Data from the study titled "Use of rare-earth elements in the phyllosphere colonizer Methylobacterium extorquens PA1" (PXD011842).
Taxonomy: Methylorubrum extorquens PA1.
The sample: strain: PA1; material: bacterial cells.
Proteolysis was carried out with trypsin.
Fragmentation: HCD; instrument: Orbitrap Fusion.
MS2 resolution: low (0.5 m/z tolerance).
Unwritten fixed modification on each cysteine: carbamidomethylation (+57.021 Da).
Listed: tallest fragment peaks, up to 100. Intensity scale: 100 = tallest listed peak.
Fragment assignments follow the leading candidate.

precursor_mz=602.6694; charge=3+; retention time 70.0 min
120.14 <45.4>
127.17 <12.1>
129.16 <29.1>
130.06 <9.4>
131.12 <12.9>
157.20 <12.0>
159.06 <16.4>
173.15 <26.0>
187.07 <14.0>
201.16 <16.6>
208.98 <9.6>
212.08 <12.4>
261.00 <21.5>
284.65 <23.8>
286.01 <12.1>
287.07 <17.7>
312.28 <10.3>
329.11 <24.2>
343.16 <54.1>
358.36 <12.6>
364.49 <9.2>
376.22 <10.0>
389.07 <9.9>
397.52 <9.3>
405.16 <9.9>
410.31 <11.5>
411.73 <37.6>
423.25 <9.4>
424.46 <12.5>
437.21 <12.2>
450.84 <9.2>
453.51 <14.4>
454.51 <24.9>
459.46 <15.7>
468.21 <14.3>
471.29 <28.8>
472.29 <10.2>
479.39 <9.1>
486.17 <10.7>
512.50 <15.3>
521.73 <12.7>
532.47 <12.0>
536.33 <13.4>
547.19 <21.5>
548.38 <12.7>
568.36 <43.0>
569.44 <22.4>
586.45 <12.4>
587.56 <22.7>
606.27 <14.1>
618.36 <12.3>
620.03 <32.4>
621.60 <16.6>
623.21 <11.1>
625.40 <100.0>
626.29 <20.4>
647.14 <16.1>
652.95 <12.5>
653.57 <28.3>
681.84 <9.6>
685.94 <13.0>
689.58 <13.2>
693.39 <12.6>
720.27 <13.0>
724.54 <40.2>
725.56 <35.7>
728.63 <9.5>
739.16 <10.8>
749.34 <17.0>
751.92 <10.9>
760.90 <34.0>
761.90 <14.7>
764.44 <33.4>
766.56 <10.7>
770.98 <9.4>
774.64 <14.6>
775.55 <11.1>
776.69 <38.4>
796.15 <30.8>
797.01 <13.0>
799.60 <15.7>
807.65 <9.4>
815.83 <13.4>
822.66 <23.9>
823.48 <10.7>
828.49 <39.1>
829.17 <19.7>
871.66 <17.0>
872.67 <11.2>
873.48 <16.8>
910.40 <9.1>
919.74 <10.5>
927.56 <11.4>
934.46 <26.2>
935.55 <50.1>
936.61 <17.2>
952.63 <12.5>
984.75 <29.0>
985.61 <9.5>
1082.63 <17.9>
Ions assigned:
568.36 y6
625.40 y7 +G
724.54 y8 +V
760.90 y15++
411.73 b8++
935.55 b9 +L
468.21 b9++
1082.63 b10 +F
620.03 b12++ +VG
129.16 y1-H2O
131.12 a2
471.29 y5 or b5
120.14 Imm-F
626.29 y7 iso1
936.61 b9 iso1
Best candidate: TGQALDHVLFVGPPGLGK (confidence 99%)
Mods: none
Calculated mass: 1804.9836 Da
Bond coverage: 6 of 17
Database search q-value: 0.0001